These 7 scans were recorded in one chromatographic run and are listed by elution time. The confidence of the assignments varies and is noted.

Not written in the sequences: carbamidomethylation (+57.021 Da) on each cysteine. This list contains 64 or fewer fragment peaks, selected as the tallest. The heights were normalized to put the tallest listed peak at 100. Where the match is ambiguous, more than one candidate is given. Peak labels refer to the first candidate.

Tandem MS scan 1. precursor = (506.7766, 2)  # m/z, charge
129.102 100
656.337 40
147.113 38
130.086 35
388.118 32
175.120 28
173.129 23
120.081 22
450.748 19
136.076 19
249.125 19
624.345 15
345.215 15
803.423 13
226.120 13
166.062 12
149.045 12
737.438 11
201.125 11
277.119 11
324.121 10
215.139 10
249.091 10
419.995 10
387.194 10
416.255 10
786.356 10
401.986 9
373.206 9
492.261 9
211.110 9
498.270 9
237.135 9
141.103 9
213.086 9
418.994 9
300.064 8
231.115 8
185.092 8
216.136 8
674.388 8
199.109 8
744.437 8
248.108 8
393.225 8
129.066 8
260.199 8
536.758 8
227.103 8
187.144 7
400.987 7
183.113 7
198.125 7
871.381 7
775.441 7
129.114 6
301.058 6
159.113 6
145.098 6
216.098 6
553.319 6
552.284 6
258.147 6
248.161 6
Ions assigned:
147.113	y1
373.206	y3
258.147	b2
387.194	b3
129.102	y1-18
130.086	y1-17
498.270	parent-17^2
129.114	imm(R)
Sequence: KEERPPEK
Confidence in the match: outside chance
Close rivals: TRMAMFKK - outside chance

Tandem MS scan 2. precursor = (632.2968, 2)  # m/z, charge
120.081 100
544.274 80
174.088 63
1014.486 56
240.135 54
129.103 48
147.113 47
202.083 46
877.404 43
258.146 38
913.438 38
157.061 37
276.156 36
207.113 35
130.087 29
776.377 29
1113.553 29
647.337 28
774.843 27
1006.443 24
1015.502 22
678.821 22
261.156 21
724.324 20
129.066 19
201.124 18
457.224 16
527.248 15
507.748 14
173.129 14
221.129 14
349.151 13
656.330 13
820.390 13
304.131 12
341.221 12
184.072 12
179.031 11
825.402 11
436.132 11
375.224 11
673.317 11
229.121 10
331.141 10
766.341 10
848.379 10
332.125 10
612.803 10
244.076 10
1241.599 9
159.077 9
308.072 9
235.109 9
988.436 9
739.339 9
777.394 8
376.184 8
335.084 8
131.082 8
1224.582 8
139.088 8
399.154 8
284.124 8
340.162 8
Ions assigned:
147.113	y1
261.156	y2
376.184	y3
544.274	y5
673.317	y6
820.390	y7
877.404	y8
1006.443	y9
159.077	b2
258.146	b3
129.103	y1-18
130.087	y1-17
527.248	y5-17
988.436	y9-18
240.135	b3-18
131.082	a2
284.124	int(PAD)
120.081	imm(F)
Sequence: GTVEGFEPADNK
Confidence in the match: secure
Close rivals: -
Bonds covered: 9 of 11

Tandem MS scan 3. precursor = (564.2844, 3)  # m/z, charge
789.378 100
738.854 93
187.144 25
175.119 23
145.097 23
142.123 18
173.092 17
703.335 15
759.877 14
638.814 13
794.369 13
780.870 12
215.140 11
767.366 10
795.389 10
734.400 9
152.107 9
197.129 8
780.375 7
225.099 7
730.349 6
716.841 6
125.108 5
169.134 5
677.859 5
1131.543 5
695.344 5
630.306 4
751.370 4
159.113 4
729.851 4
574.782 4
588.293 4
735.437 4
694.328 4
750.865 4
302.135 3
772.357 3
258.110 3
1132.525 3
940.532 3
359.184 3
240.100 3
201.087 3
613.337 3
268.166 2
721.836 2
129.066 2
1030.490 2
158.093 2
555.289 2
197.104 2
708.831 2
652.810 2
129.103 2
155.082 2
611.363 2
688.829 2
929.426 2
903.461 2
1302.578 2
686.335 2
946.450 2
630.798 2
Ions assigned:
175.119	y1
759.877	y12^2
795.389	y13^2
173.092	b2
302.135	b3
158.093	y1-17
750.865	y12-18^2
751.370	y12-17^2
155.082	b2-18
145.097	a2
Sequence: TAEQHSFGICKEKR
Confidence in the match: probable
Close rivals: -
Bonds covered: 4 of 13

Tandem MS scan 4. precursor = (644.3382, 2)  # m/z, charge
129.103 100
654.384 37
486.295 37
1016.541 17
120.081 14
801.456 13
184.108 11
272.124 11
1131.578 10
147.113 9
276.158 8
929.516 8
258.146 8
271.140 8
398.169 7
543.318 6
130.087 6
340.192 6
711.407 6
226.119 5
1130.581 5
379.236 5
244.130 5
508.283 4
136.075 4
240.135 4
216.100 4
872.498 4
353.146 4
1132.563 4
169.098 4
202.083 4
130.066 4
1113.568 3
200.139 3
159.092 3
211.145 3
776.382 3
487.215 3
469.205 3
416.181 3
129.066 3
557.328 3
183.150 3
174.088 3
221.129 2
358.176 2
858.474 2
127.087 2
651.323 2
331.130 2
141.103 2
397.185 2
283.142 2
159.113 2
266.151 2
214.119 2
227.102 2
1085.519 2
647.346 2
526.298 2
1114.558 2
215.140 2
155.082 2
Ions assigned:
801.456	y8
872.498	y9
929.516	y10
416.181	b5
487.215	b6
1113.568	b13
398.169	b5-18
469.205	b6-18
Sequence: ASEAGATAPKASAR
Confidence in the match: favoured
Close rivals: -

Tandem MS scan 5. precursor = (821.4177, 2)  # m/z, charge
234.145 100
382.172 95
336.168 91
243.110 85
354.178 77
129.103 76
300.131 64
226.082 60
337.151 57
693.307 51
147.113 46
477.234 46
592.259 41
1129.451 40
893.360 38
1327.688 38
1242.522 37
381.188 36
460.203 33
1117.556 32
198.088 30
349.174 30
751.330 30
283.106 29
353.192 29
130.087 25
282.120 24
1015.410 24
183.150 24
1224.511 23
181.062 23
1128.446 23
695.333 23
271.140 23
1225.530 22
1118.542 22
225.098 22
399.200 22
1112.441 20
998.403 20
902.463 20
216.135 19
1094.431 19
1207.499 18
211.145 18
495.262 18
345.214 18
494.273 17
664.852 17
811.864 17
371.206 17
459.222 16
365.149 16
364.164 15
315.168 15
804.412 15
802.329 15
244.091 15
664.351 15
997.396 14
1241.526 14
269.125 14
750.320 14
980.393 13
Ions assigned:
147.113	y1
234.145	y2
243.110	b3
300.131	b4
399.200	b5
129.103	y1-18
130.087	y1-17
216.135	y2-18
225.098	b3-18
226.082	b3-17
282.120	b4-18
283.106	b4-17
381.188	b5-18
382.172	b5-17
494.273	b6-18
495.262	b6-17
371.206	a5
271.140	int(NGV)
Sequence: GANGVIIYNYQGTGSK
Confidence in the match: probable
Close rivals: -
Bonds covered: 5 of 15

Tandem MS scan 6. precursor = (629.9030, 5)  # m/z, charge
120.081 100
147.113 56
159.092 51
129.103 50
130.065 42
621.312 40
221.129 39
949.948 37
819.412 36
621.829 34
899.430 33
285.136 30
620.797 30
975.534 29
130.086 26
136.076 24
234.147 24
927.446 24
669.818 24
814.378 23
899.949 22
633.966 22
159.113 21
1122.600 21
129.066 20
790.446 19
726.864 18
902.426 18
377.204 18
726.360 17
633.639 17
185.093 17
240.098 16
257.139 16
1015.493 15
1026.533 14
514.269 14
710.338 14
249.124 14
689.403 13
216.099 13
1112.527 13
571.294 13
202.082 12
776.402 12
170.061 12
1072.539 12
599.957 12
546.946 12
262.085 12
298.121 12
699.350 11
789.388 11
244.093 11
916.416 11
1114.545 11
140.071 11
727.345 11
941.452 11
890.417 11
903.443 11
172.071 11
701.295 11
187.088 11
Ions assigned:
147.113	y1
377.204	y3
514.269	y4
902.426	y7
1015.493	y8
1072.539	y9
669.818	y11^2
726.360	y12^2
819.412	y14^2
899.430	y15^2
599.957	y15^3
949.948	y16^2
633.639	y16^3
129.103	y1-18
130.086	y1-17
249.124	y4-17^2
890.417	y15-18^2
941.452	y16-17^2
120.081	imm(F)
159.092	imm(W)
726.864	y12^2+i
Sequence: KEKWQQGNTFTCSVLHEGLHNHHTEK
Confidence in the match: probable
Close rivals: -
Bonds covered: 11 of 25

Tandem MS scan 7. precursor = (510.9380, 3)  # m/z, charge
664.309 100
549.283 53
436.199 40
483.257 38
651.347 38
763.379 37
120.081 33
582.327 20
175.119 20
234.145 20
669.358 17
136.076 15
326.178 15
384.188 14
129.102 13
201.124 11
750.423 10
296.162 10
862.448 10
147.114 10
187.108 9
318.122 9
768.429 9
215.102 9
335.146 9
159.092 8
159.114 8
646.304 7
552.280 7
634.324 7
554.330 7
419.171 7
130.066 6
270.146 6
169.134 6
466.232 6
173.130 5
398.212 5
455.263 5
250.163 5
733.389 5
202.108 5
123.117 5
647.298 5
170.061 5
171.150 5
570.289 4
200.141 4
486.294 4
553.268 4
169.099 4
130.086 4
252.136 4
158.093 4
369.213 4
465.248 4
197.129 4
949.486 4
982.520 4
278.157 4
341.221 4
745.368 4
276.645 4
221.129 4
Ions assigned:
175.119	y1
335.146	y2
436.199	y3
549.283	y4
664.309	y5
763.379	y6
862.448	y7
949.486	y8
197.129	b2
369.213	b4
483.257	b5
582.327	b6
669.358	b7
768.429	b8
982.520	b10
158.093	y1-17
318.122	y2-17
419.171	y3-17
646.304	y5-18
745.368	y6-18
465.248	b5-18
466.232	b5-17
651.347	b7-18
750.423	b8-18
169.134	a2
341.221	a4
455.263	a5
554.330	a6
159.114	int(VS-28)
169.099	int(VS-18)
187.108	int(VS)
215.102	int(VD)
252.136	int(PTA-18)
270.146	int(PTA)
384.188	int(PTAN)
570.289	int(PTANVS)
Sequence: VPTANVSVVDLTCR
Confidence in the match: secure
Close rivals: -
Bonds covered: 11 of 13

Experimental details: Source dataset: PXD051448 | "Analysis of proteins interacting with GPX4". The sample material stems from Homo sapiens. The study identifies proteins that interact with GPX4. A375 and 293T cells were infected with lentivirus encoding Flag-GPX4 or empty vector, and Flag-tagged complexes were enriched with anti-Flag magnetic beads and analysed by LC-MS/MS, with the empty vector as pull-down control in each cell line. Cells lysed in NP40 buffer with protease/phosphatase inhibitors; 250 µg lysate incubated with anti-Flag magnetic beads, washed, bound proteins resolved by SDS-PAGE; LC-MS/MS on LTQ Orbitrap. Recorded for this sample: strain: HEK293T; material: cell lysate; genotype: overexpression of Flag-GPX4; extract: anti-Flag immunoprecipitation. The digestion used trypsin. Instrument and fragmentation method: LTQ Orbitrap, HCD.